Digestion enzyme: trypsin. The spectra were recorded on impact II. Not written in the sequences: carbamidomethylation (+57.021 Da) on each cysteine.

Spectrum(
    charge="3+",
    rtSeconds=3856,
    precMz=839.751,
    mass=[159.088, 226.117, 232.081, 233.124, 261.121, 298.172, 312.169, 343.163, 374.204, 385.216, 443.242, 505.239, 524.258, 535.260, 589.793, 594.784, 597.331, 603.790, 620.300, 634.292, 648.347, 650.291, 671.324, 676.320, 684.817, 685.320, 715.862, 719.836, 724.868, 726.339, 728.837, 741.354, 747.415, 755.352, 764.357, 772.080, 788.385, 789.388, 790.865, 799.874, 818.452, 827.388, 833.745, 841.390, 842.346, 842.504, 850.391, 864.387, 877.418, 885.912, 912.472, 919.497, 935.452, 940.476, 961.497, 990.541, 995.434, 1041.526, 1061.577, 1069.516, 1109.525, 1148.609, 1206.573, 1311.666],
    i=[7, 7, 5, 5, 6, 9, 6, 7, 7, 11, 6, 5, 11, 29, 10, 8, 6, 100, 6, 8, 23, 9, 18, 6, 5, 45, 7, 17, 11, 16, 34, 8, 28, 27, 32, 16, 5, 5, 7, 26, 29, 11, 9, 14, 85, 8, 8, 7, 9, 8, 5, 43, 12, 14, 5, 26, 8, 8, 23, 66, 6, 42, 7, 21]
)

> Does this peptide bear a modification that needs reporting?
Negative.

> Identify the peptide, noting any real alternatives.
EVRPEDTLEHYSAATAVLAASMR (99%)

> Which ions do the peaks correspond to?
y(5)	535.260
y(6)	648.347
y(7)	747.415
y(8)	818.452
y(9)	919.497
y(10)	990.541
y(11)	1061.577
y(12)	1148.609
y(13)	1311.666
y(14)(2+)	724.868
y(15)(2+)	789.388
b(3)	385.216
b(6)	726.339
b(7)	827.388
b(8)	940.476
b(9)	1069.516
b(10)	1206.573
b(10)(2+)	603.790
b(11)(2+)	685.320
b(12)(2+)	728.837
b(13)(2+)	764.357
b(14)(2+)	799.874
b(15)(2+)	850.391
b(16)(2+)	885.912
b(17)(2+)	935.452
y(14)-18(2+)	715.862
b(4)-17(2+)	233.124
b(10)-18(2+)	594.784
b(11)-18(2+)	676.320
b(12)-18(2+)	719.836
b(13)-18(2+)	755.352
b(14)-18(2+)	790.865
b(15)-18(2+)	841.390
a(8)	912.472
prec-18(3+)	833.745

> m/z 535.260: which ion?
m/z 535.260 is labelled y(5), which refers to the last 5 residues (AASMR), charge 1+.

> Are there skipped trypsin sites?
No.

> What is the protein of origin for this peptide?
Tail fibre protein (gp39, A9J7C8), residues 51 to 73.

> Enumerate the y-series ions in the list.
y5, y6, y7, y8, y9, y10, y11, y12, y13, y14 and y15.